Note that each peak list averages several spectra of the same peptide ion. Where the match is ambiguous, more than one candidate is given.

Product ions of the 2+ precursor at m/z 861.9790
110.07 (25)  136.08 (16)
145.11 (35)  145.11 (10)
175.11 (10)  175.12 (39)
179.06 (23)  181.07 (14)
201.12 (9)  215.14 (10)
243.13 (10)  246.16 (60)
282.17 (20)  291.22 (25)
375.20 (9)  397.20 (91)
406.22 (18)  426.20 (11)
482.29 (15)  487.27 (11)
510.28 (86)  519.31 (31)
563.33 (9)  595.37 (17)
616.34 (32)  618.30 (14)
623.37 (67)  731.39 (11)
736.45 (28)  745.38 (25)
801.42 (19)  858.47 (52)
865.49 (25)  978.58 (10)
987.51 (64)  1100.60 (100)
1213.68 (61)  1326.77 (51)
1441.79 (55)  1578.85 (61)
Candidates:
  (itraq4)-HDLLLELEQLEAR [0.99]
Elemental formula: C73[13C]3H127N20[15N]O24
Matched intensity: 77%
Order not fixed by the main ion series: Q9-L10
Assignments:
1100.60	y9
397.20	b2
510.28	b3
623.37	b4
987.51	y8
1213.68	y10
246.16	y2
1441.79	y12
858.47	y7
1326.77	y11
175.12	y1
145.11	whole tag
616.34	y5
736.45	b5
865.49	b6
110.07	H immonium
745.38	y6
282.17	b1
595.37	a4
482.29	a3
978.58	b7
243.13	int(LE)
215.14	int(LE-CO)
375.20	y3

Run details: Organism(s): Plasmodium falciparum. For these spectra the fragmentation method was HCD.